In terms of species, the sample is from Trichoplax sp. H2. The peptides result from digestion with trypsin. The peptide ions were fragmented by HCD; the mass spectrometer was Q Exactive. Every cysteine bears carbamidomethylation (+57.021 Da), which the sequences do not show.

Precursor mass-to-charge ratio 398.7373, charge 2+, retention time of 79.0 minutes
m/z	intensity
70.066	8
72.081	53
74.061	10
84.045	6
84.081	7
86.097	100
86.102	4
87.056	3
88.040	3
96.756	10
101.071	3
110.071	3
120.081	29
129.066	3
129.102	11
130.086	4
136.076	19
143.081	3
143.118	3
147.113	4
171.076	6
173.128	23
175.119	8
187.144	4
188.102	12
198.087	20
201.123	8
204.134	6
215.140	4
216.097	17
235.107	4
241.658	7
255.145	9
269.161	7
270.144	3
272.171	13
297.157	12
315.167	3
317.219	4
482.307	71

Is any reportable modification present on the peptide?
Negative.

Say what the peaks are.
{"175.119": "y1 +R", "272.171": "y2 +P", "482.307": "y4 +PI", "241.658": "y4(2+)", "216.097": "b2 +NT", "315.167": "b3 +V", "255.145": "y2-NH3", "198.087": "b2-H2O", "297.157": "b3-H2O", "87.056": "a1", "188.102": "a2", "173.128": "int(TV-CO)", "201.123": "int(TV)", "70.066": "Imm-P", "72.081": "Imm-V", "74.061": "Imm-T", "86.097": "Imm-L/I"}

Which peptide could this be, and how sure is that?
NTVPIPR
Match confidence: good, 95%

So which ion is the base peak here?
The signal at m/z 86.097 is annotated Imm-L/I: the immonium ion of leucine or isoleucine.

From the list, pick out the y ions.
y1, y2 and y4.

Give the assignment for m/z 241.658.
Peak m/z 241.658 -> y4(2+): the last 4 residues (PIPR), charge 2+.

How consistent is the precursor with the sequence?
The expected m/z is 398.7374, making the error -0.3 ppm.